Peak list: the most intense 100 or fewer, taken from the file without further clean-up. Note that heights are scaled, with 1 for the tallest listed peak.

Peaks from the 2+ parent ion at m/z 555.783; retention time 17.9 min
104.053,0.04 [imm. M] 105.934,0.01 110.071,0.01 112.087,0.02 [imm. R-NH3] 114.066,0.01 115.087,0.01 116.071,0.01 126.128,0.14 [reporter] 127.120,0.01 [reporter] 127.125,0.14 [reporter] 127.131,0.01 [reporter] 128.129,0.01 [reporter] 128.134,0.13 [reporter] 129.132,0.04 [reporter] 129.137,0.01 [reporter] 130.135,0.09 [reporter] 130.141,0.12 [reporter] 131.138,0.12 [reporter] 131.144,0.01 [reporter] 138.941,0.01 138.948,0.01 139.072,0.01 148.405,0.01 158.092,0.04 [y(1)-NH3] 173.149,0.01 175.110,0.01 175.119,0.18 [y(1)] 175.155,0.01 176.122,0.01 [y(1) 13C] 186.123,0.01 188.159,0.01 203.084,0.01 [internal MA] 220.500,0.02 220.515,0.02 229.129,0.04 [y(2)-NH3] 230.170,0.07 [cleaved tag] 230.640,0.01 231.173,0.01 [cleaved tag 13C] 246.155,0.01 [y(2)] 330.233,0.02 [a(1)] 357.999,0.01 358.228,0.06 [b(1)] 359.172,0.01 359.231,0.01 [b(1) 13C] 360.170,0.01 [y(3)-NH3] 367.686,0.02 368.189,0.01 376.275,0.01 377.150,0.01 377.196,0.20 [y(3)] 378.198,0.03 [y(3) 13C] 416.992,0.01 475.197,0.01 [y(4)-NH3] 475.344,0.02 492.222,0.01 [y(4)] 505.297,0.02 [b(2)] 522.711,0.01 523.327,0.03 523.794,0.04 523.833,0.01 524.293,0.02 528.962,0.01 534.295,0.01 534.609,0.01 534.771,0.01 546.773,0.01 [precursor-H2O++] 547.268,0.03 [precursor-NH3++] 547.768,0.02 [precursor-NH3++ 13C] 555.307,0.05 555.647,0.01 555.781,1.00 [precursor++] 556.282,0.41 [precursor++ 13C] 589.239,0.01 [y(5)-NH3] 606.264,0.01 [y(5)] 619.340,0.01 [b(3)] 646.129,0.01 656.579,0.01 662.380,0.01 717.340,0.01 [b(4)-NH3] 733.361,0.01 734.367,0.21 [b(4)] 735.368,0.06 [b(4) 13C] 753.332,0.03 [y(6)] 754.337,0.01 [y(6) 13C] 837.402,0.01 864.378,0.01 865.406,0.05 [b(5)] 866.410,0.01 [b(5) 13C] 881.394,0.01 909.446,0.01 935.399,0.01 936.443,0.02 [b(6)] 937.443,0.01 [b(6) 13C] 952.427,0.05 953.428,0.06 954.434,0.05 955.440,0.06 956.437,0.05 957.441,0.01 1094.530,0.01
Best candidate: [+229.1629]-QFNDMAR (firm, 99%)
Modified residues: a TMT 6/10/11-plex tag on the N-terminus | Formula: C44[13C]4H76N13[15N]O14S | Intensity explained: 82% | Cleavages seen: 6 of 6 | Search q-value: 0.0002 | Organism: Oceanidesulfovibrio marinus

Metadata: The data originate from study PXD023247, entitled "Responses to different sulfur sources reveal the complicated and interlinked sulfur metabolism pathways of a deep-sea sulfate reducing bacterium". The sample material stems from Oceanidesulfovibrio marinus. The sample: run type: fraction series; strain: CS1; material: cells. Peptides were generated by digestion with trypsin. Instrument = Q Exactive Plus; fragmentation = HCD.